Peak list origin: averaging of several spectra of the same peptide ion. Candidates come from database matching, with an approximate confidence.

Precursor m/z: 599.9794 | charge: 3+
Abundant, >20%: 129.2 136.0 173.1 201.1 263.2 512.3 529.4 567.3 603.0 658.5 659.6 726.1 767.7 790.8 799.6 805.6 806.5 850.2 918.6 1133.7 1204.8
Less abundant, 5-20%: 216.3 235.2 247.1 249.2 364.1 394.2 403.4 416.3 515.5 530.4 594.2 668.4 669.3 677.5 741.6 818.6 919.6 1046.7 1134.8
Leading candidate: VTM[+15.9949]DMASQIFEILRK
Match confidence: almost certain, 98%
Elemental formula: C78H132N20O24S2 | Order not shown by the fragments: L13-K15
Assignments:
- 805.6: y6
- 726.1: y12++
- 658.5: y5
- 918.6: y7
- 173.1: a2
- 129.2: y1-H2O
- 567.3: y9++ or y14+++
- 529.4: y4
- 806.5: y6 13C
- 799.6: y13++
- 1133.7: y9
- 603.0: y10++
- 659.6: y5 13C
- 1204.8: y10
- 201.1: b2
- 850.2: y14++
- 668.4: y11++
- 416.3: y3
- 1046.7: y8
- 403.4: y6++
- 1134.8: y9 13C
- 919.6: y7 13C

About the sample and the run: Sampled organism(s): Zea mays. Peptide fragmentation: HCD. Fragment masses are of low resolution, good to about 0.5 m/z.